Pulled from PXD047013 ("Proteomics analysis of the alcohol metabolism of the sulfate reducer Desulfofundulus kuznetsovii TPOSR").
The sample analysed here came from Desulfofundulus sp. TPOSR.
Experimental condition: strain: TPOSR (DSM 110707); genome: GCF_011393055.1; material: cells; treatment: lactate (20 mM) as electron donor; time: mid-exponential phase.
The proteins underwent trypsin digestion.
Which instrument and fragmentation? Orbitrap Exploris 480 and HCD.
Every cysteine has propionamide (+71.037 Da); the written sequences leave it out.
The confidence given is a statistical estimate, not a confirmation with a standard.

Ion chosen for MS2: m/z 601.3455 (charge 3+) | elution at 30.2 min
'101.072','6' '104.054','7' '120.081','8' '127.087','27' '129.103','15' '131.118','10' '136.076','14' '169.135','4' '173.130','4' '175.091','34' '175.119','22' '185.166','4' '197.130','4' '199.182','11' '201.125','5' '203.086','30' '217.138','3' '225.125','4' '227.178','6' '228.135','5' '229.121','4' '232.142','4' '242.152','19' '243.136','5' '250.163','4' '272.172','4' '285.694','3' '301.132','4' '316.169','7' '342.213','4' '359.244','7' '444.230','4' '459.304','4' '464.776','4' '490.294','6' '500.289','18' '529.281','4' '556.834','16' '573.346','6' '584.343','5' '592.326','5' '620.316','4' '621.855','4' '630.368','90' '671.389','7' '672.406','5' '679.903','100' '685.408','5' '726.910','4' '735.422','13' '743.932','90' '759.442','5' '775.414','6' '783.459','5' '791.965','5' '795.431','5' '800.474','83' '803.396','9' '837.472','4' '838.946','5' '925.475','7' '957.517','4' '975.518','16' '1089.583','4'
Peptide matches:
1) AMLQVFLASRPEVGKR | secure, 99%
Modifications: none; Elemental formula: C80H136N24O21S; Calculated mass: 1801.0033 Da; Backbone bonds with an ion: 10 of 15; Residues whose order the peaks leave open: A1-M2, S9-R10, P11-E12, V13-K15
Annotation:
101.07 imm. Q
104.05 imm. M
120.08 imm. F
175.09 a2
175.12 y1
201.13 internal-EV-CO
203.09 b2
228.14 internal-QV
229.12 internal-EV
242.15 internal-LQ
316.17 b3
444.23 b4
459.30 y4
464.78 y8++
500.29 y9++
556.83 y10++
621.86 y11-NH3++
630.37 y11++
671.39 y12-NH3++
679.90 y12++
685.41 y6
735.42 y13-NH3++
743.93 y13++
791.97 y14-NH3++
800.47 y14++